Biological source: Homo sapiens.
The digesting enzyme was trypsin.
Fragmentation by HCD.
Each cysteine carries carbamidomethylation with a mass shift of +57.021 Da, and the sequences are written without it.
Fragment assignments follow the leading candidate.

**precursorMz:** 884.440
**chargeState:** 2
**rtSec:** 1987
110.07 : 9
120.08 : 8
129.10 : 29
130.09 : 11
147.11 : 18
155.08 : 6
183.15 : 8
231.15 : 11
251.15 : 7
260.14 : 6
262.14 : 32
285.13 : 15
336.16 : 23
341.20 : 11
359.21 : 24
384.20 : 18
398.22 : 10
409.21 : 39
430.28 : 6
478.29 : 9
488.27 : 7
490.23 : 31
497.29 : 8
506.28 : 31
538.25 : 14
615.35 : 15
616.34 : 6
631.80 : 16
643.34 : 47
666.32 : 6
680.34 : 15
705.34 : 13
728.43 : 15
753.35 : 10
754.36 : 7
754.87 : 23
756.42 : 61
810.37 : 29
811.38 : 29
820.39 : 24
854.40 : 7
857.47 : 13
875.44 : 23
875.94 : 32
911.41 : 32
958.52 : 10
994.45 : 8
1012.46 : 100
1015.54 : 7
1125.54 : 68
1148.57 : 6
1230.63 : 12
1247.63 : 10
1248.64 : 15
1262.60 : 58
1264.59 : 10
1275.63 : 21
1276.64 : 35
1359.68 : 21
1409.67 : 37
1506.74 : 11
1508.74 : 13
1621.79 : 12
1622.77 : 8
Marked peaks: y1 at 147.11 | y2 at 262.14 | y3 at 409.21 | y4 at 538.25 | y6 at 753.35 | y7 at 810.37 | y8 at 911.41 | y9 at 1012.46 | y10 at 1125.54 | y11 at 1262.60 | y11^2 at 631.80 | y12 at 1409.67 | y12^2 at 705.34 | y13 at 1508.74 | y13^2 at 754.87 | y14^2 at 820.39 | b2 at 260.14 | b3 at 359.21 | b4 at 506.28 | b5 at 643.34 | b6 at 756.42 | b7 at 857.47 | b8 at 958.52 | b9 at 1015.54 | b11 at 1230.63 | b12 at 1359.68 | b12^2 at 680.34 | b13 at 1506.74 | y1-H2O at 129.10 | y1-NH3 at 130.09 | y9-H2O at 994.45 | b3-H2O at 341.20 | b4-H2O at 488.27 | a4 at 478.29 | a5 at 615.35 | a6 at 728.43 | p-H2O^2 at 875.44 | p-NH3^2 at 875.94 | int HI at 251.15 | int FH at 285.13 | int VFH at 384.20 | int FHI at 398.22 | int VFHI at 497.29 | immonium H at 110.07 | immonium F at 120.08
Proposed peptides:
1) KMVFHITTGSQEFDK: confident
Modifications: none
Chemical formula: C79H122N20O24S
Share of listed intensity explained: 80%
Backbone bonds with an ion: 13 of 14
Taxon: Homo sapiens
Order not shown by the fragments: S10-Q11